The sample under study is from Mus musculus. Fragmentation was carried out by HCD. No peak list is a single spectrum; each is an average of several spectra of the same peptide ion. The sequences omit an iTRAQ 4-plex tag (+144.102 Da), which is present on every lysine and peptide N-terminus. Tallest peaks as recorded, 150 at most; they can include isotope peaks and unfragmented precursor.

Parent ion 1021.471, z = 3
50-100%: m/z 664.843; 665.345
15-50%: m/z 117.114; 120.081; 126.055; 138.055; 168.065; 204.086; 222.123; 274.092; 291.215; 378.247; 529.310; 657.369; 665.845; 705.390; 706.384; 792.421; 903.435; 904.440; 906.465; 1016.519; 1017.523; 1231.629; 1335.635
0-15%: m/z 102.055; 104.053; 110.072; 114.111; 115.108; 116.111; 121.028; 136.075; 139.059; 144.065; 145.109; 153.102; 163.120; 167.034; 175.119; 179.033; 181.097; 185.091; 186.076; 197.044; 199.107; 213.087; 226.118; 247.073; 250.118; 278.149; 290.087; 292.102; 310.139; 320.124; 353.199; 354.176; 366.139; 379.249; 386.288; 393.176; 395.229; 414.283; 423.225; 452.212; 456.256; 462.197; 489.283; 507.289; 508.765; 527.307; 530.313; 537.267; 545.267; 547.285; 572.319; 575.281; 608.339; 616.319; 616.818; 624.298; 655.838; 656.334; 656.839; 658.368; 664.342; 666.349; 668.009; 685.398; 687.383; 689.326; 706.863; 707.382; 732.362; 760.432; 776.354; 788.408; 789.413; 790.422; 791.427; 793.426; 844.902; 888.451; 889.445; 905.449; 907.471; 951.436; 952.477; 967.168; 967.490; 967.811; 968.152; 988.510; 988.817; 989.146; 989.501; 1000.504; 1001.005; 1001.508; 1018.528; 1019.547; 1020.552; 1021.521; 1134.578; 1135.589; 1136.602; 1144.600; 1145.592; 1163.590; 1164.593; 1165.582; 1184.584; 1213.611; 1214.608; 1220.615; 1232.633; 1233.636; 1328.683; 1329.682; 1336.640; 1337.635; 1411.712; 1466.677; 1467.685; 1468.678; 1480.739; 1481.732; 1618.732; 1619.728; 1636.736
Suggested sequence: LGVDQMDLFGDMST(ph)PPDLNSPTESK
Chance of being right: 0.65
Other candidates: LGVDQMDLFGDMS(ph)TPPDLNSPTESK 0.35
Peak labels under the best match: 664.843 y11²⁺; 665.345 y11²⁺ iso1; 903.435 b7; 705.390 y5; 1016.519 b8; 792.421 y6; 378.247 y2; 529.310 b4; 120.081 Imm-F; 117.114 reporter; 906.465 y7; 1231.629 y10; 665.845 y11²⁺ iso2; 291.215 y1; 1335.635 b11; 904.440 b7 iso1; 657.369 b5; 706.384 y5 iso1; 1017.523 b8 iso1; 1336.640 b11 iso1; 310.139 internal PPD; 114.111 reporter; 1163.590 b9; 116.111 reporter; 1019.547 y8; 788.408 b6; 414.283 b3; 104.053 Imm-M; 1232.633 y10 iso1; 115.108 reporter; 320.124 internal FGD; 145.109 cleaved tag; 1328.683 y11; 793.426 y6 iso1; 656.334 y11-NH3²⁺; 1466.677 b12; 907.471 y7 iso1; 616.319 y10²⁺; 655.838 y11-H2O²⁺; 1164.593 b9 iso1; 213.087 internal PD; 530.313 b4 iso1; 905.449 b7 iso2; 507.289 y3; 608.339 y4; 1134.578 y9; 1329.682 y11 iso1; 658.368 b5 iso1; 181.097 internal PT-H2O; 1135.589 a9; 1018.528 b8 iso2; 537.267 internal PPDLN; 1467.685 b12 iso1; 1337.635 b11 iso2; 1020.552 y8 iso1; 386.288 a3; 988.817 parent-H3PO4³⁺; 889.445 y7-NH3; 616.818 y10²⁺ iso1; 423.225 internal PPDL; 707.382 y5 iso2; 624.298 internal PPDLNS; 789.413 b6 iso1; 1233.636 y10 iso2; 656.839 y11-NH3²⁺ iso1; 989.146 parent-H3PO4³⁺ iso1; 379.249 y2 iso1; 1214.608 y10-NH3; 666.349 y11²⁺ iso3; 1165.582 b9 iso2; 1136.602 a9 iso1; 353.199 y5²⁺; 1220.615 b10; 687.383 y5-H2O; 199.107 internal PT; 1213.611 y10-H2O; 185.091 internal SP; 1411.712 y12-H3PO4; 1468.678 b12 iso2; 1636.736 b14-H3PO4; 489.283 y3-H2O; 102.055 Imm-E; 888.451 y7-H2O; 247.073 internal MD